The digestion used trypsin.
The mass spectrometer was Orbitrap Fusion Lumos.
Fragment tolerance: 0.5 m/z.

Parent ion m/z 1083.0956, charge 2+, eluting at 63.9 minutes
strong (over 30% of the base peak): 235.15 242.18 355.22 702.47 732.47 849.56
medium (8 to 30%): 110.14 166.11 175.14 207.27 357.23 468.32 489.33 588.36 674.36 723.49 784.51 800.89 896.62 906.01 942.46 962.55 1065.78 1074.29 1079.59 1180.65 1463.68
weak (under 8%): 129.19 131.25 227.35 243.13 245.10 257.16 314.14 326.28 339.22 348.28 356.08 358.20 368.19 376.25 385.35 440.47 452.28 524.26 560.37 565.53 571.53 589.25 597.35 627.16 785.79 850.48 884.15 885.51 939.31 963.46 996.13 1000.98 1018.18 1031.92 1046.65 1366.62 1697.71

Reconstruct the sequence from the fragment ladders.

The precursor at m/z 1083.0956, charge 2+, has a neutral mass of 2164.177 Da.

Take water plus a proton (19.018) as the start and read the y series from the C-terminus:
y1 175.14: +156.12 = R
y3 376.25: +201.11 = a gap consistent with N + S
y4 489.33: +113.08 = L/I
y5 588.36: +99.03 = V
y7 784.51: +196.15 = a gap consistent with P + V
y8 885.51: +101.00 = T
y9 942.46: +56.95 = G
y10 1079.59: +137.13 = H
y11 1180.65: +101.06 = T
y? 1366.62: +185.97 = a gap consistent with W, or A + D, or E + G, or S + V
y? 1463.68: +97.06 = P
From the final y ion to the full peptide (MH+): 701.50 = an open gap

b ions in order from the N-terminus, measured from a proton (1.007):
b2 242.18: +241.17 = a gap consistent with K/Q + L/I
b3 355.22: +113.04 = L/I
b4 468.32: +113.10 = L/I
b5 565.53: +97.21 = P
b6 702.47: +136.94 = H

That gives (241.17 Da)LLPHP(185.97 Da)THGT(196.15 Da)VL(201.11 Da)R; these steps do not settle the rest. L = Leu or Ile.

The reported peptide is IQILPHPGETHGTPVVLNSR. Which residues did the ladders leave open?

IQ weighs 241.143, for the gap of 241.17.
GE weighs 186.064, for the gap of 185.97.
PV weighs 196.121, for the gap of 196.15.
NS weighs 201.075, for the gap of 201.11.
Calculated mass 2164.175 Da; observed 2164.177 Da.

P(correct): 99%
What each peak is:
ion	m/z
b2	242.18
b3	355.22
y16(2+)	849.56
y14(2+)	732.47
b6	702.47
y9	942.46
y14	1463.68
b4	468.32
y17(2+)	906.01
y4	489.33
y7	784.51
y14-H2O(2+)	723.49
y15(2+)	800.89
parent-H2O(2+)	1074.29
y10	1079.59
y5	588.36
a6	674.36
y18(2+)	962.55
immonium H	110.14
y11	1180.65
y1	175.14
a4	440.47
y3	376.25
b3 iso1	356.08
b19(2+)	996.13
y8	885.51
y13	1366.62
y2-NH3	245.10
y5 iso1	589.25
b5	565.53